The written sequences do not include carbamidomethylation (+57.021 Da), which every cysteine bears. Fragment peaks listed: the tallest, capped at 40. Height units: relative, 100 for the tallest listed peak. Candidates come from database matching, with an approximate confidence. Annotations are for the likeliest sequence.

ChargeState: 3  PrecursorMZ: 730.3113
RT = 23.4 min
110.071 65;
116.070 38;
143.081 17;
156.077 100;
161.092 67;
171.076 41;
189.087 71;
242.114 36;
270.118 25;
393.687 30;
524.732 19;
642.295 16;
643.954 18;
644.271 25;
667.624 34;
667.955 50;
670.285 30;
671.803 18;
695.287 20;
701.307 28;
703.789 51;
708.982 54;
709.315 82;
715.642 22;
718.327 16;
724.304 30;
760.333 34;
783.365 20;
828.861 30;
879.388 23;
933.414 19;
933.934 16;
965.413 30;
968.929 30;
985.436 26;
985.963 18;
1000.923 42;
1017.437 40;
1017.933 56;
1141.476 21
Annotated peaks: {"156.077": "y1 +H", "270.118": "y2 +N", "393.687": "y6++", "524.732": "y8++ +FD", "703.789": "y12++", "760.333": "y13++ +L", "828.861": "y14++ +H", "879.388": "y15++ +T", "965.413": "y17++ +GD", "1000.923": "y18++ +A", "667.624": "y18+++", "701.307": "y19+++ +T", "189.087": "b2 +ST", "670.285": "b7", "783.365": "b8 +L", "1141.476": "b12", "1017.437": "b19++", "695.287": "y12-NH3++", "933.414": "y17-CH4SO++", "968.929": "y18-CH4SO++", "171.076": "b2-H2O", "242.114": "b3-H2O", "161.092": "a2", "708.982": "prec-CH4SO+++", "724.304": "prec-H2O+++", "110.071": "imm(H)", "667.955": "y18+++ isotope", "709.315": "prec-CH4SO+++ isotope", "1017.933": "b19++ isotope"}
Proposed peptide: STAGDTHLGGEDFDNRM[+15.9949]VNH
Assignment confidence: secure
Chemical formula: C88H133N29O35S | Theoretical neutral mass: 2187.9240 Da | Matched intensity: 84% | Protein match: Heat shock cognate 71 kDa protein (HSPA8, P11142) | Measured neutral mass: 2187.912 Da | Order taken from the database: G4-D5, G9-D12, F13-D14, N15-V18

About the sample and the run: Source species: Homo sapiens. These are HCD spectra.